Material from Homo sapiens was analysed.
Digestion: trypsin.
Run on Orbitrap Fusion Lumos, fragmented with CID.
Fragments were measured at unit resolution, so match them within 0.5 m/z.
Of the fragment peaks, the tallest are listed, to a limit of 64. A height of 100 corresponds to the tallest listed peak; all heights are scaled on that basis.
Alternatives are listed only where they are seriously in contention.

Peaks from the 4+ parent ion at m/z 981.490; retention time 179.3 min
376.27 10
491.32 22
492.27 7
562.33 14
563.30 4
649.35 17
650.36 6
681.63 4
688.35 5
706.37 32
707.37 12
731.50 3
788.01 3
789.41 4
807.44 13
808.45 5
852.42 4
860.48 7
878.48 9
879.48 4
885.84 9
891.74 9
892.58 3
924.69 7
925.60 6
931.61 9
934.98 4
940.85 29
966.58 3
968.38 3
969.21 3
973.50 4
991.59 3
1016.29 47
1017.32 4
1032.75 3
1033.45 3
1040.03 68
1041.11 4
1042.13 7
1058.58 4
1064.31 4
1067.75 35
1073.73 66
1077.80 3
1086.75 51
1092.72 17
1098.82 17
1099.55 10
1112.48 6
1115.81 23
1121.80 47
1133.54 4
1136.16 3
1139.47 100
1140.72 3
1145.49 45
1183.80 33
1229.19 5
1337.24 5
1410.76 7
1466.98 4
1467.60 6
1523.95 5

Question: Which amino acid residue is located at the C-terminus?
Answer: K = lysine.

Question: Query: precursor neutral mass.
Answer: The expression (m/z − 1.00728) × 4 evaluates to 3921.931 Da.

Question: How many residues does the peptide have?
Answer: It has 32 residues.

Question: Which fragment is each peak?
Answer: [(376.27, "y_1+ +K[+229.1629]"), (491.32, "y_2+ +D"), (562.33, "y_3+ +A"), (649.35, "y_4+ +S"), (706.37, "y_5+ +G"), (807.44, "y_6+ +T"), (878.48, "y_7+ +A"), (991.59, "y_8+ +L"), (852.42, "b_6+"), (788.01, "b_13++"), (1098.82, "b_18++"), (891.74, "b_22+++"), (940.85, "b_23+++ +F"), (1016.29, "b_25+++ +IL"), (688.35, "y_5-H2O+"), (789.41, "y_6-H2O+"), (860.48, "y_7-H2O+"), (973.50, "y_8-H2O+"), (1133.54, "a_9+"), (492.27, "y_2+ 13C"), (563.30, "y_3+ 13C"), (650.36, "y_4+ 13C"), (707.37, "y_5+ 13C"), (808.45, "y_6+ 13C"), (879.48, "y_7+ 13C")]

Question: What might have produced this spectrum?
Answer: [+229.1629]-PSHSVDAHTAEVNC[+57.0215]LSFNPYSEFILATGSADK[+229.1629] (0.99)

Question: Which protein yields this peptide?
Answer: Histone-binding protein RBBP4 (RBBP4, Q09028), residues 265 to 296.